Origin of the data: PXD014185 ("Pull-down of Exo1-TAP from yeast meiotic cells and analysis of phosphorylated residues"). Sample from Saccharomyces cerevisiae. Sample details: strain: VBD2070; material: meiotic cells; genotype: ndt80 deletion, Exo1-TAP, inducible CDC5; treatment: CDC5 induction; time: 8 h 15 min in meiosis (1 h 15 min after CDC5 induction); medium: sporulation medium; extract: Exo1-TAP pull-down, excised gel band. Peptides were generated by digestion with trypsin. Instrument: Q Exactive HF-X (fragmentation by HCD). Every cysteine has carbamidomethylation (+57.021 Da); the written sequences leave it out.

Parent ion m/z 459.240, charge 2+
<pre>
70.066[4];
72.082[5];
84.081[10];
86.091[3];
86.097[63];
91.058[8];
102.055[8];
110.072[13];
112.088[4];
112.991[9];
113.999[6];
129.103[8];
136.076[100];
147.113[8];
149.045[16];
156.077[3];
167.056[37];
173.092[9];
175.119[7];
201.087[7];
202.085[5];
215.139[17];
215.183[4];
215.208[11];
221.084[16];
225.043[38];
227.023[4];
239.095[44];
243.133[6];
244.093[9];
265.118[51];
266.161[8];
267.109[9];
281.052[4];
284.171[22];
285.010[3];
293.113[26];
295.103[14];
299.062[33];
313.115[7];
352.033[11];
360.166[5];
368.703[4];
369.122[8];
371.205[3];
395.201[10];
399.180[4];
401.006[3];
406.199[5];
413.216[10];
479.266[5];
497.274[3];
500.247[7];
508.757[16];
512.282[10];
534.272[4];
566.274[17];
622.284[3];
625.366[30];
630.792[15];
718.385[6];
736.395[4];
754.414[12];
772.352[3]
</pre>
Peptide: YELVEHK [99%]
PTMs: none
Matched intensity: 52%
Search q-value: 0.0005
Source protein: DNA mismatch repair protein MSH2 (MSH2, P25847)
Taxon: Saccharomyces cerevisiae
Observed mass: 916.465 Da
Order not fixed by the main ion series: none
Fragment annotation:
mz,ion
136.076,Imm-Y
86.097,Imm-L/I
265.118,a2+
625.366,y5+
293.113,b2+
284.171,y2+
215.139,internal EL-CO
110.072,Imm-H
754.414,y6+
512.282,y4+
84.081,Imm-K-NH3
413.216,y3+
395.201,y3-H2O+
267.109,internal EH
102.055,Imm-E
147.113,y1+
129.103,y1-H2O+
266.161,y2-H2O+
243.133,internal EL
72.082,Imm-V
406.199,b3+
479.266,internal LVEH
736.395,y6-H2O+
368.703,y6-H2O++